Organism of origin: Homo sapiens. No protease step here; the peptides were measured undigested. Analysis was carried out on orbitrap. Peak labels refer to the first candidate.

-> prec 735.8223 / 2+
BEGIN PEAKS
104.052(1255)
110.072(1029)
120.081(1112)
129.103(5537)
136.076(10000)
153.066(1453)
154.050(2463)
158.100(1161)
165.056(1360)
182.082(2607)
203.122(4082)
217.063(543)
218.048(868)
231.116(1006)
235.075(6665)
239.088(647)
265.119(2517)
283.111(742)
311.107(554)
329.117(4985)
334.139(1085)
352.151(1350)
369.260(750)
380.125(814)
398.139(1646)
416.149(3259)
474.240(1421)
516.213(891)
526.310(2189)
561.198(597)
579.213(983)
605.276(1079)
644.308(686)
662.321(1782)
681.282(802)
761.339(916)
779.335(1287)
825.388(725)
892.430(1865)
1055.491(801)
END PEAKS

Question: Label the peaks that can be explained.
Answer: 104.05 is imm(M); 136.08 is imm(Y); 182.08 is y1; 203.12 is a2; 217.06 is int. SM[Oxidation]-18; 231.12 is b2; 235.08 is int. SM[Oxidation]; 265.12 is y2-64; 311.11 is y2-18; 329.12 is y2; 352.15 is y3-64; 398.14 is y3-18; 416.15 is y3; 474.24 is b4; 561.20 is y4-18; 579.21 is y4; 605.28 is b5; 761.34 is b7-18; 779.34 is b7; 892.43 is b8; 1055.49 is b9

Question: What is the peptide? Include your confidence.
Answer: MVKDMSSIYSM[Oxidation]Y
Assignment confidence: confident, 99%
Not ruled out: none in contention

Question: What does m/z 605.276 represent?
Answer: The m/z 605.276 peak is b5, meaning the first 5 residues (MVKDM), charge 1+.

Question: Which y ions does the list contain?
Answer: y1, y2, y3 and y4.

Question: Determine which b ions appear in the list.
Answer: b2, b4, b5, b7, b8 and b9.

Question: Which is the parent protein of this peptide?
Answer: Small subunit processome component 20 homolog (UTP20, O75691), residues 163 to 174.